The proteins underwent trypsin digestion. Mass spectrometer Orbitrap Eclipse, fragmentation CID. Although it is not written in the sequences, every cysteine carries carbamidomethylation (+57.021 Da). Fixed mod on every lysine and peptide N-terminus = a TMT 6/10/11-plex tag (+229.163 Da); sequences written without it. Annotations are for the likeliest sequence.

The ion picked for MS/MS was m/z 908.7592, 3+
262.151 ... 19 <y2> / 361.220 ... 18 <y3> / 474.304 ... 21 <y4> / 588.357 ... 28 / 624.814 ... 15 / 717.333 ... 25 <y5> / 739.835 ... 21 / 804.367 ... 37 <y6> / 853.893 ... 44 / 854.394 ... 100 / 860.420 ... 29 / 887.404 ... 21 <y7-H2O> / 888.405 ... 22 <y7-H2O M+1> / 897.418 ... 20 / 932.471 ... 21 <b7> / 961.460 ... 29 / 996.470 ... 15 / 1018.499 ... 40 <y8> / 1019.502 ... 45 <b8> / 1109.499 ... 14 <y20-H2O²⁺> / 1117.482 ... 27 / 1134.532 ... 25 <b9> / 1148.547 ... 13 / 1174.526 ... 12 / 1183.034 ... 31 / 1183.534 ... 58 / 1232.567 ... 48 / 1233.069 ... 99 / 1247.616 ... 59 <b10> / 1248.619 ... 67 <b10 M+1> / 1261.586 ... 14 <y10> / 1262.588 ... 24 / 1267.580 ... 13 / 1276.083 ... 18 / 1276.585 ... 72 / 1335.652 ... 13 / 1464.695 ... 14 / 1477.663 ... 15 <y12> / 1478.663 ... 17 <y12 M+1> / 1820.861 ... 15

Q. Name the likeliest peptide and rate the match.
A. VCDLGSASDISENEITSY[Phospho]LVSR, very high

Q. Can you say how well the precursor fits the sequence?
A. theoretical_mz=908.7594; error=-0.2 ppm.

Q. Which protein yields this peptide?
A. non-specific serine/threonine protein kinase (PF3D7_1114700, Q8IIL5), residues 509 to 530.

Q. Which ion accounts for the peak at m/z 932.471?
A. The peak at m/z 932.471 is the ion b7, which here means the first 7 residues (VCDLGSA), charge 1+.